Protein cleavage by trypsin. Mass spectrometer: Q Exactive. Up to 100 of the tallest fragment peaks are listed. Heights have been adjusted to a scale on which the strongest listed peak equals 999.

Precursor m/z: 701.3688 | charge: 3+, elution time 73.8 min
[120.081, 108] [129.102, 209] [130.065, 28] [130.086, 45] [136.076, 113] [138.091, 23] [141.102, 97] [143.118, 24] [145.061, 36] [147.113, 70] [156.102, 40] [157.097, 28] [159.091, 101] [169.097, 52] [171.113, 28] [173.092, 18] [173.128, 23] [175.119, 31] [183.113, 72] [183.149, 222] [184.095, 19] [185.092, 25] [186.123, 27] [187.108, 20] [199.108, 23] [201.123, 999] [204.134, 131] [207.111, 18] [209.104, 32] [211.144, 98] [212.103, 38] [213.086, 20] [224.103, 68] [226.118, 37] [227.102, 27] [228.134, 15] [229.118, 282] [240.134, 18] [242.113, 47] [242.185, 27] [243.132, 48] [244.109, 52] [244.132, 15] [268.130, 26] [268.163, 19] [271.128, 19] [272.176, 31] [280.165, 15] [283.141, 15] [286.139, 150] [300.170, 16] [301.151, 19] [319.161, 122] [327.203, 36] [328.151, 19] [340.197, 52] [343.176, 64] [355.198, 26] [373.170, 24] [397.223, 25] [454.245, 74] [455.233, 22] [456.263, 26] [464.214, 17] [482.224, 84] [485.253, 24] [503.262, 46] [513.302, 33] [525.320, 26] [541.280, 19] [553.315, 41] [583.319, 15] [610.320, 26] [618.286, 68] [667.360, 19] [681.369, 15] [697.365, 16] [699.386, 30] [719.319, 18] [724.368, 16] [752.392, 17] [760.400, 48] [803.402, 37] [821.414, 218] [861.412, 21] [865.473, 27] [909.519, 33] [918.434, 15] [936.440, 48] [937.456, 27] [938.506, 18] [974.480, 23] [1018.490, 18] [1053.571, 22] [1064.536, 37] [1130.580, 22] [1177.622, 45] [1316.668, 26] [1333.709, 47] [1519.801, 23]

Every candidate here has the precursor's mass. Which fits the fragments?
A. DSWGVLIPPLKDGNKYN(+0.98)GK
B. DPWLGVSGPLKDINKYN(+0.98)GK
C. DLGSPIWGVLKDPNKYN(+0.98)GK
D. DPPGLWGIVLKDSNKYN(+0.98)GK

C fits best. b and y ions matched in the spectrum: 6 for A, 7 for B, 18 for C and 7 for D.

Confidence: confident
Annotated peaks: {"201.12": "a2", "229.12": "b2", "183.15": "int PI-CO", "821.41": "y7", "129.10": "y1-H2O", "286.14": "b3", "204.13": "y2", "319.16": "y3", "136.08": "imm. Y", "159.09": "imm. W", "211.14": "int PI", "482.22": "y4", "454.25": "int PIWG", "147.11": "y1", "618.29": "int PNKYN(+0.98)", "224.10": "int GSP-H2O", "343.18": "int WGV", "340.20": "int PNK", "244.11": "int WG", "760.40": "y13(2+)", "936.44": "y8", "1333.71": "y12", "242.11": "int GSP", "503.26": "int PNKY", "130.09": "y1-NH3", "1177.62": "y10", "553.32": "int PIWGV", "212.10": "int PN", "1064.54": "y9", "145.06": "int GS", "272.18": "int IW-CO", "171.11": "int LG", "157.10": "int GV", "865.47": "y15(2+)", "242.19": "int LK", "186.12": "y2-H2O", "355.20": "int LGSP", "268.13": "b3-H2O", "456.26": "int IWGV", "610.32": "y5", "185.09": "int SP", "397.22": "int PIW", "143.12": "int LG-CO", "373.17": "b4", "1519.80": "y13", "213.09": "int DP", "187.11": "y2-NH3", "301.15": "y3-H2O", "667.36": "y12(2+)", "464.21": "y4-H2O", "724.37": "y6", "300.17": "int IW", "918.43": "y8-H2O"}